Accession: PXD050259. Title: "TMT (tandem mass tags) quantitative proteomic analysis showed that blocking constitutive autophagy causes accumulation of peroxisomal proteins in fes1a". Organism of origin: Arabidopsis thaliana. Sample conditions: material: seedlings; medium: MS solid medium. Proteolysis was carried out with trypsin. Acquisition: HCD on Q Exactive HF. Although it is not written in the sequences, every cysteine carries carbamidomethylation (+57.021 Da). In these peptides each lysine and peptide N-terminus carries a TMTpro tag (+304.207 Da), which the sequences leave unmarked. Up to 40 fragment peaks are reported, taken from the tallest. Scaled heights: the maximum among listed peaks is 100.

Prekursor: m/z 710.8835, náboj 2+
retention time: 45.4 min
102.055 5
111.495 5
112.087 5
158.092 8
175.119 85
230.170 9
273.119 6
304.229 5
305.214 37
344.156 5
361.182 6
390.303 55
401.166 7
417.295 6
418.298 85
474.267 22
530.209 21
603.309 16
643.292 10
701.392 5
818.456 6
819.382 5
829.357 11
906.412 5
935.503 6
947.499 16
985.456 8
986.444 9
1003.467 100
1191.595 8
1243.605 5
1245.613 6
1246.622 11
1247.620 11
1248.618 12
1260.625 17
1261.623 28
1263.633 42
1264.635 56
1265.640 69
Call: IPSSEEIADR
Match confidence: 55%
Runners-up: IPSTDEIADR [45%]
More than one peptide fits the precursor and some of the fragments.
Measured neutral mass: 1419.752 Da
Identified fragments, taking the likeliest candidate:
102.06 immonium E
112.09 immonium R-NH3
158.09 y1-NH3
175.12 y1
273.12 y2-NH3
305.21 tag ion
344.16 y3-NH3
361.18 y3
390.30 a1
401.17 internal PSSE
418.30 b1
474.27 y4
530.21 internal PSSEE
603.31 y5
643.29 internal PSSEEI
818.46 b5
819.38 y7
906.41 y8
947.50 b6
985.46 y9-H2O
986.44 y9-NH3
1003.47 y9